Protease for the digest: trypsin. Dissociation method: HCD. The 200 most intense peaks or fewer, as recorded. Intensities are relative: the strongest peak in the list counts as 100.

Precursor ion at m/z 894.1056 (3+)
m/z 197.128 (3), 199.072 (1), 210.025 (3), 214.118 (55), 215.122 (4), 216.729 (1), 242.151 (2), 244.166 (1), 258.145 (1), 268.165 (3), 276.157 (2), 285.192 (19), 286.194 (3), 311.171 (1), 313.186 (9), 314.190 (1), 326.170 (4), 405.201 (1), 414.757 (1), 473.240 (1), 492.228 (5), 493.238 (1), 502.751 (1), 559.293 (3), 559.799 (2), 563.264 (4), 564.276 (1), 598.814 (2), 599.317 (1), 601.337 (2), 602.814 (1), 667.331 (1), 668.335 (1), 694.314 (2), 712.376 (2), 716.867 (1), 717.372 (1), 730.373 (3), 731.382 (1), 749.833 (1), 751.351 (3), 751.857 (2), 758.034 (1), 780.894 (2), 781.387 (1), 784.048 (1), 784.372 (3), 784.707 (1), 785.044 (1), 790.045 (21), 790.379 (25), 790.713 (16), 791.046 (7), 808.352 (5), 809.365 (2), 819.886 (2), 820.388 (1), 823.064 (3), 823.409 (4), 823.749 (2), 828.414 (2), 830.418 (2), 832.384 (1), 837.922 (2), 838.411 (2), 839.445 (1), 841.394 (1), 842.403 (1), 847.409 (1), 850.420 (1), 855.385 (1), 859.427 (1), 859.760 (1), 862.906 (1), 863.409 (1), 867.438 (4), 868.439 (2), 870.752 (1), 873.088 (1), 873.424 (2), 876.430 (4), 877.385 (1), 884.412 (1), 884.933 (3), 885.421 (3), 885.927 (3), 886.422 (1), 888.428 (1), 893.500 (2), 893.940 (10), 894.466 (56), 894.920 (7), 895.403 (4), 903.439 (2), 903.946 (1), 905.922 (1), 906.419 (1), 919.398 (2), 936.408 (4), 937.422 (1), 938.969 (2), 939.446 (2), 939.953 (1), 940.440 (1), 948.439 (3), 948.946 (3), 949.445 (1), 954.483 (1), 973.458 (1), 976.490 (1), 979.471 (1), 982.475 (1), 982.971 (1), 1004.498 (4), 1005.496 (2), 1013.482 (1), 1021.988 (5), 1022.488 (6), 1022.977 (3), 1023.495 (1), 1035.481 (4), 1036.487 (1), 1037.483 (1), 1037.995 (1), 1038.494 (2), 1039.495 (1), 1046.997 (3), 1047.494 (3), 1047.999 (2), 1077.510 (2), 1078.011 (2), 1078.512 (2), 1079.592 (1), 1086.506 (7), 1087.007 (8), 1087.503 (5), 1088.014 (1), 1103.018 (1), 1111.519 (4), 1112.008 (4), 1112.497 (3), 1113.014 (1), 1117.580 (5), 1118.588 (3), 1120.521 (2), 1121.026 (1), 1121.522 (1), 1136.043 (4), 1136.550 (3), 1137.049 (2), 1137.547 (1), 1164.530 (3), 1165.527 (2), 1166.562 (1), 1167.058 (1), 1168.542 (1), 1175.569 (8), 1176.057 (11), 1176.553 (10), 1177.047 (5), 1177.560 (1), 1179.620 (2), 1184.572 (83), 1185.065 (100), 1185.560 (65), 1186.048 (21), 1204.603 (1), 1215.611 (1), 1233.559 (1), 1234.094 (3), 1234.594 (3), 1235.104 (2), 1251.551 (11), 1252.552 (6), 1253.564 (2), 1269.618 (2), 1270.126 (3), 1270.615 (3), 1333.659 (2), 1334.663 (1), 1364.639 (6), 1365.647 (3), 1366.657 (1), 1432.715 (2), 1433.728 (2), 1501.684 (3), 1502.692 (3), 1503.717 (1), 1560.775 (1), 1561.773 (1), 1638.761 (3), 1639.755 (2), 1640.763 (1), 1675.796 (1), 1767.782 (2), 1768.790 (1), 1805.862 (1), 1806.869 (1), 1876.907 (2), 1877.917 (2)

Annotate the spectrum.
276.157 = y2 +EK | 405.201 = y3 +E | 492.228 = y4 +S | 563.264 = y5 +A | 694.314 = y6 +M | 808.352 = y7 +N | 936.408 = y8 +Q | 1035.481 = y9 +V | 1164.530 = y10 +E | 1251.551 = y11 +S | 1364.639 = y12 +L | 1501.684 = y13 +H | 751.351 = y13^2 | 1638.761 = y14 +H | 819.886 = y14^2 | 1767.782 = y15 +E | 884.412 = y15^2 | 948.439 = y16^2 +K | 1021.988 = y17^2 +F | 1086.506 = y18^2 +E | 1136.043 = y19^2 +V | 1184.572 = y20^2 +P | 1234.094 = y21^2 +V | 823.064 = y21^3 | 1269.618 = y22^2 +A | 214.118 = b3 +AAA | 313.186 = b4 +V | 1179.620 = b11 | 258.145 = y2-H2O | 919.398 = y8-NH3 | 1233.559 = y11-H2O | 939.446 = y16-H2O^2 | 1013.482 = y17-NH3^2 | 1077.510 = y18-H2O^2 | 1175.569 = y20-H2O^2 | 285.192 = a4 | 888.428 = p-NH3^3 | 197.128 = int. VP | 242.151 = int. AAV | 268.165 = int. AVP | 326.170 = int. PVE | 473.240 = int. PVEF | 601.337 = int. PVEFK | 730.373 = int. PVEFKE | 215.122 = b3 iso1 | 286.194 = a4 iso1 | 314.190 = b4 iso1 | 731.382 = int. PVEFKE iso1 | 751.857 = y13^2 iso1 | 820.388 = y14^2 iso1 | 939.953 = y16-H2O^2 iso1 | 948.946 = y16^2 iso1 | 949.445 = y16^2 iso2 | 1022.488 = y17^2 iso1 | 1036.487 = y9 iso1 | 1037.483 = y9 iso2 | 1078.011 = y18-H2O^2 iso1 | 1078.512 = y18-H2O^2 iso2 | 1087.007 = y18^2 iso1 | 1087.503 = y18^2 iso2 | 1088.014 = y18^2 iso3 | 1136.550 = y19^2 iso1 | 1137.049 = y19^2 iso2 | 1137.547 = y19^2 iso3 | 1165.527 = y10 iso1 | 1185.065 = y20^2 iso1 | 1185.560 = y20^2 iso2 | 1234.594 = y21^2 iso1 | 1235.104 = y21^2 iso2 | 1252.552 = y11 iso1 | 1253.564 = y11 iso2 | 1270.126 = y22^2 iso1 | 1365.647 = y12 iso1 | 1366.657 = y12 iso2 | 1502.692 = y13 iso1 | 1639.755 = y14 iso1 | 1640.763 = y14 iso2 | 1768.790 = y15 iso1

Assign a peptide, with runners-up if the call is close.
AAAVPVEFKEHHLSEVQNMASEEK, 0.99